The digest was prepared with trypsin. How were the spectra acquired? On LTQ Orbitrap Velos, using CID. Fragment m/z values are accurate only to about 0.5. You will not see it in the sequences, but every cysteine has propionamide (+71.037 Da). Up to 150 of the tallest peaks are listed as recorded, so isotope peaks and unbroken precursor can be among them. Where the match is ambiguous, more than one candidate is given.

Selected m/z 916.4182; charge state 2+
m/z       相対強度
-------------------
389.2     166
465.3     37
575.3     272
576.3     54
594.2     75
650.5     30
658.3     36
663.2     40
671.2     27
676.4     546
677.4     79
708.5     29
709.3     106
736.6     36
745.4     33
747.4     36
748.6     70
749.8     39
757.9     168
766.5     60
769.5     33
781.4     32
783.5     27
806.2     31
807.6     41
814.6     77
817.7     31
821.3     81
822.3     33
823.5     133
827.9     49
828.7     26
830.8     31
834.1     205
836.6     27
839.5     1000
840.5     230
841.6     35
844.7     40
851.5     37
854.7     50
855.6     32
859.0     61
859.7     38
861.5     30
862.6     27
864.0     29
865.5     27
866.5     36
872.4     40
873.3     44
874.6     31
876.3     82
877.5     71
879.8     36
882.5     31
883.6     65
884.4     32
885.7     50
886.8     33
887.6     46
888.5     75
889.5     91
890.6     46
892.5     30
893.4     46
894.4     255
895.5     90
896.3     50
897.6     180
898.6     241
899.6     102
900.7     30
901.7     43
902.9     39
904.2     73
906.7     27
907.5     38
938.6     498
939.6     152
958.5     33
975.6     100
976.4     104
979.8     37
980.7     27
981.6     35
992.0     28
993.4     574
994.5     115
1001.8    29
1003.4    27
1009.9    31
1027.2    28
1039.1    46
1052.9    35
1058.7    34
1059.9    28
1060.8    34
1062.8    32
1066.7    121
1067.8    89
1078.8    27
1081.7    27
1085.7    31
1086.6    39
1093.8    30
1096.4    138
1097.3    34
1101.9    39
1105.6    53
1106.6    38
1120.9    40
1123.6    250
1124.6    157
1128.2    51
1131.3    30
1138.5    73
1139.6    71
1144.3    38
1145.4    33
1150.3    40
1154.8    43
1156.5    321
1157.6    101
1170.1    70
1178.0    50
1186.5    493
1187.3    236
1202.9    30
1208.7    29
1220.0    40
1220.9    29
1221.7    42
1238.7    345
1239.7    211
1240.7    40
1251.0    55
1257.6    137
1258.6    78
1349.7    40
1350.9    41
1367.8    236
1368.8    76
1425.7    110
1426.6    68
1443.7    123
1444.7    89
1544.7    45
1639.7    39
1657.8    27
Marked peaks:
* 389.2 = y3
* 575.3 = y4
* 676.4 = y5
* 839.5 = y6
* 938.6 = y7
* 1066.7 = y8
* 1123.6 = y9
* 1238.7 = y10
* 1367.8 = y11
* 757.9 = y12^2
* 823.5 = y13^2
* 465.3 = b4
* 594.2 = b5
* 709.3 = b6
* 894.4 = b8
* 993.4 = b9
* 1156.5 = b10
* 1257.6 = b11
* 1443.7 = b12
* 1544.7 = b13
* 1657.8 = b14
* 1105.6 = y9-18
* 1349.7 = y11-18
* 876.3 = b8-18
* 976.4 = b9-17
* 1138.5 = b10-18
* 1425.7 = b12-18
* 1639.7 = b14-18
* 677.4 = y5 M+1
* 840.5 = y6 M+1
* 895.5 = b8 M+1
* 939.6 = y7 M+1
* 994.5 = b9 M+1
* 1067.8 = y8 M+1
* 1124.6 = y9 M+1
* 1157.6 = b10 M+1
* 1239.7 = y10 M+1
* 1258.6 = b11 M+1
* 1350.9 = y11-18 M+1
* 1368.8 = y11 M+1
* 1444.7 = b12 M+1
Peptide call: ADMFEDGQVYTWTLR (prob. 99%)
Cleavages seen: 13 of 14 | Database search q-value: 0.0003 | Observed mass: 1830.822 Da | Order not shown by the fragments: A1-D2